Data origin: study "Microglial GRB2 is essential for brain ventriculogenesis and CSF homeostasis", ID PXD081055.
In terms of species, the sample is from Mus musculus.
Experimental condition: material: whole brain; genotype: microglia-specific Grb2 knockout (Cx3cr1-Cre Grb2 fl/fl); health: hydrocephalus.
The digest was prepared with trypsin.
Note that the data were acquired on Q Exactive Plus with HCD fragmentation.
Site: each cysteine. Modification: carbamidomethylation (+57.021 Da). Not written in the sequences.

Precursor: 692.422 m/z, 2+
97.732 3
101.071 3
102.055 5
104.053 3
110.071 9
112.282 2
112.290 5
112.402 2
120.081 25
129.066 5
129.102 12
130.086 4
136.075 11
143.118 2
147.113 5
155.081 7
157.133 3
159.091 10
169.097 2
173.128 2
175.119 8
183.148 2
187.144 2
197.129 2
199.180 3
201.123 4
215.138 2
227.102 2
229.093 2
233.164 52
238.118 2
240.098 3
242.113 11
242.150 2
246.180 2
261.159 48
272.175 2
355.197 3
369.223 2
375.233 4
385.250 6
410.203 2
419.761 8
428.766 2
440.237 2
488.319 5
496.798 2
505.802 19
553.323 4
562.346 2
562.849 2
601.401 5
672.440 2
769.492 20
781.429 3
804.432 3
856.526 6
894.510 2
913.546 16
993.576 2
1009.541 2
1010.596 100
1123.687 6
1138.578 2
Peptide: FIIPGSPAIISIR (confident, 99%)
Mods: none; Elemental formula: C66H110N16O16; Calculated mass: 1382.8286 Da; Backbone bonds with an ion: 10 of 12; Measured neutral mass: 1382.829 Da
Peaks accounted for: 120.081 (imm. F), 155.081 (int. PG), 169.097 (int. PA), 173.128 (int. IS-CO), 175.119 (y1), 201.123 (int. IS), 233.164 (a2), 242.113 (int. PGS), 261.159 (b2), 355.197 (int. IPGS), 375.233 (y3), 385.250 (y7^2), 410.203 (int. PGSPA), 419.761 (y8-H2O^2), 428.766 (y8^2), 488.319 (y4), 496.798 (y10-H2O^2), 505.802 (y10^2), 562.346 (y11^2), 562.849 (y11^2 isotope), 601.401 (y5), 672.440 (y6), 769.492 (y7), 856.526 (y8), 913.546 (y9), 993.576 (y10-NH3), 1010.596 (y10), 1123.687 (y11)